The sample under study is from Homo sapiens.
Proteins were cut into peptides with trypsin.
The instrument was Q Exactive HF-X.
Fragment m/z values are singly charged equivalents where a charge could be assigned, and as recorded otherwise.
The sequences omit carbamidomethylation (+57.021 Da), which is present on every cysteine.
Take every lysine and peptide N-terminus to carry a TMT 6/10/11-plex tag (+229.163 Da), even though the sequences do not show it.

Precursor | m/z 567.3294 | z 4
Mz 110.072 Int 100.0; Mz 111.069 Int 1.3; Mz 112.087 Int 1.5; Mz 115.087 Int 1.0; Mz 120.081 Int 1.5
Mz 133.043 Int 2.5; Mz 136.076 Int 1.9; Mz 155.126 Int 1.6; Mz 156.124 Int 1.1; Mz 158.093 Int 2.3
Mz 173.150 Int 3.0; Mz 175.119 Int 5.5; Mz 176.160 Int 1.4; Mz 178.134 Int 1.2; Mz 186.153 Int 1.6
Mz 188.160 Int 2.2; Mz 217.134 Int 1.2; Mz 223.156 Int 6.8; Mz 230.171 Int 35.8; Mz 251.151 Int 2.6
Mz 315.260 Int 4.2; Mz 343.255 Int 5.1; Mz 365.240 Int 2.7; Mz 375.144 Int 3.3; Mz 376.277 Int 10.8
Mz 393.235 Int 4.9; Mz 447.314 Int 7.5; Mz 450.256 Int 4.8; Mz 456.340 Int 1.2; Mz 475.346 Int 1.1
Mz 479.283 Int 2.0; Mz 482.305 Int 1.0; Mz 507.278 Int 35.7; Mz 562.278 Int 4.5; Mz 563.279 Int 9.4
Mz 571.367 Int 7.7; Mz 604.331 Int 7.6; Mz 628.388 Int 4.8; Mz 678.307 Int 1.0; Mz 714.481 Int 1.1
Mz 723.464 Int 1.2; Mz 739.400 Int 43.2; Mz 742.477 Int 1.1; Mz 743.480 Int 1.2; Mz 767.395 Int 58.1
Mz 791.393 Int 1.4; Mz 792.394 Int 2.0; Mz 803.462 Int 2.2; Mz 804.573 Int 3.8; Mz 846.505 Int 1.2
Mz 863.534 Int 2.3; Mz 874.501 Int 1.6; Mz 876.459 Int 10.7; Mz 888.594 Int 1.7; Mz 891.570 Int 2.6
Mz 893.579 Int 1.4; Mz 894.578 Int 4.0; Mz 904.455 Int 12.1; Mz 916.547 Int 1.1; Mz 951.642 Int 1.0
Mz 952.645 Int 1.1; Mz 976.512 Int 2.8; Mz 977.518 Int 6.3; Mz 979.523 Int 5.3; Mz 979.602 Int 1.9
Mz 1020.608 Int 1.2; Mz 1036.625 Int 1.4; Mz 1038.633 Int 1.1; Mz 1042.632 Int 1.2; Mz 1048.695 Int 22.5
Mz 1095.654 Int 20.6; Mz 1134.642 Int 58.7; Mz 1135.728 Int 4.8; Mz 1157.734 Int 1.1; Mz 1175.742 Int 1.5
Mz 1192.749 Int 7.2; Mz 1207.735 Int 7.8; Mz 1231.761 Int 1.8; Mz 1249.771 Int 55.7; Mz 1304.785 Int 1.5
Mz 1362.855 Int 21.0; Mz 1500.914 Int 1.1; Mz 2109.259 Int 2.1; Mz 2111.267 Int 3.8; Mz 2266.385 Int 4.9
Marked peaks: y1 +K = 376.277; y2 +A = 447.314; y3 +K = 804.573; y4 +F = 951.642; y5 +P = 1048.695; y6 +S = 1135.728; y7 +G = 1192.749; y8 +G = 1249.771; y9 +I = 1362.855; b1 +Y = 393.235; b2 +G = 450.256; b3 +G = 507.278; b4 +P = 604.331; b5 +Y = 767.395; b6 +H = 904.455; y8-H2O = 1231.761; a1 = 365.240; a3 = 479.283; a5 = 739.400; a6 = 876.459; int(HI-CO) = 223.156; int(HI) = 251.151; immonium H = 110.072; immonium F = 120.081; immonium Y = 136.076; intact tag = 230.171; y4 M+1 = 952.645
Putative IDs: {"YGGPYHIGGSPFKAK": 0.99}
Mods: only the fixed ones
Calculated mass: 2265.2879 Da
Precursor error: +0.3 ppm
Intensity explained: 68%
Backbone bonds with an ion: 14 of 14
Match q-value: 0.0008
Organism: Homo sapiens
Observed mass: 2265.288 Da
Stretches of unproven order: none